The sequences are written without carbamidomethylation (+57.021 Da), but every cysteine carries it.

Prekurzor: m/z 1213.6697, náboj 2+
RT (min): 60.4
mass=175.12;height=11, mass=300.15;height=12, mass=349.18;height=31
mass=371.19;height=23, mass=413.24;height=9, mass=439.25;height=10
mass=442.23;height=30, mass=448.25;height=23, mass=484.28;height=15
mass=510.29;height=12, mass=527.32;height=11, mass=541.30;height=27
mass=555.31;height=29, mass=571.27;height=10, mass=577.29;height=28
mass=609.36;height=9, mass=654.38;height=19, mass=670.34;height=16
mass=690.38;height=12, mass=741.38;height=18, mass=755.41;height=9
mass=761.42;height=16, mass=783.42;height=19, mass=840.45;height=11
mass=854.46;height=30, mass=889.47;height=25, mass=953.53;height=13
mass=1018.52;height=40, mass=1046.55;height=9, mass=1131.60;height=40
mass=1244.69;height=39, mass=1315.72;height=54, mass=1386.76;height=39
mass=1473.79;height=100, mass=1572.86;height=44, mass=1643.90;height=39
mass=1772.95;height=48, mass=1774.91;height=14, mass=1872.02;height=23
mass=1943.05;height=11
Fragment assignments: 175.12: y1, 349.18: y3, 448.25: y4, 577.29: y5, 690.38: y6, 761.42: y7, 889.47: y8, 1018.52: y9, 1131.60: y10, 1244.69: y11, 1315.72: y12, 1386.76: y13, 1473.79: y14, 1572.86: y15, 1643.90: y16, 1772.95: y17, 1872.02: y18, 1943.05: y19, 413.24: b4, 484.28: b5, 555.31: b6, 654.38: b7, 783.42: b8, 854.46: b9, 953.53: b10, 527.32: a6, 300.15: int(GIE), 371.19: int(LEQ), 442.23: int(LEQA)
Likeliest peptide: LGIEAAVEAVSAALLEQAIEVSSR
Probability: 90%
Molecular formula: C105H180N28O37
Precursor error: +7.6 ppm
Species: Frankia alni
Observed mass: 2425.325 Da
Order not shown by the fragments: L1-E4

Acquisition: Sample origin: Frankia alni ACN14a. Cleavage enzyme: trypsin. The mass spectrometer used for acquisition was Q Exactive.